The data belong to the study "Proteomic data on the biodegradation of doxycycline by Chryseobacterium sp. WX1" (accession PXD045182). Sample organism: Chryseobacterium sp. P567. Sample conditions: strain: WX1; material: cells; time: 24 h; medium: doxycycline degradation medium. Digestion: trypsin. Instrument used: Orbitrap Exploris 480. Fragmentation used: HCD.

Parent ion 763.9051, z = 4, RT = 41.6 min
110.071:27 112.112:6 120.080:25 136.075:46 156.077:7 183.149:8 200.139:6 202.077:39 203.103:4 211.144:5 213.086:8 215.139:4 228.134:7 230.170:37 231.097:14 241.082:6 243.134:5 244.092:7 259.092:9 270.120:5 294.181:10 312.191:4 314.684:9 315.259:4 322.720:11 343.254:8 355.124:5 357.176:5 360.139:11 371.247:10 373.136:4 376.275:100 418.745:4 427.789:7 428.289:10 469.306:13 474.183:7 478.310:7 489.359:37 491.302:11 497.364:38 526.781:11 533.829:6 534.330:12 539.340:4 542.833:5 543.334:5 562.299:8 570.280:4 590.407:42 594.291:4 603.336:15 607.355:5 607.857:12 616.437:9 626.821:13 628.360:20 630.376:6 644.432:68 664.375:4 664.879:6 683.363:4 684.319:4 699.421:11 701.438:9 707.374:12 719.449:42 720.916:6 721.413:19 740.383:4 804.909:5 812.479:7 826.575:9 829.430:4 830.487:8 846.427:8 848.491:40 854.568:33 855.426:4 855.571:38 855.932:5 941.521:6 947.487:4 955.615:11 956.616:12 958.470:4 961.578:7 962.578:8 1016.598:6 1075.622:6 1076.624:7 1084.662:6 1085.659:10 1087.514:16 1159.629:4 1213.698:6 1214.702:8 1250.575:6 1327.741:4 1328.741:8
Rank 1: [TMT6plex]-IPTASHTDAEINETLAAFEAIHDK[TMT6plex] - 0.99
Chemical formula: C129[13C]8H216N32[15N]2O44
Error: -0.2 ppm
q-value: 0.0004
Measured neutral mass: 3051.591 Da
Termini: one end was not made by the enzyme
Peak identities: 110.071 (imm H), 120.080 (imm F), 230.170 (cleaved tag), 314.684 (y3^2), 315.259 (a1), 343.254 (b1), 357.176 (internal EIN), 376.275 (y1), 418.745 (b6^2), 491.302 (y2), 526.781 (b8^2), 562.299 (b9^2), 626.821 (b10^2), 628.360 (y3), 683.363 (b11^2), 699.421 (b5), 740.383 (b12^2), 804.909 (b13^2), 812.479 (y5), 846.427 (b14-18^2), 855.426 (b14^2), 855.932 (b14^2 isotope), 941.521 (y6), 947.487 (b16^2), 1159.629 (y8)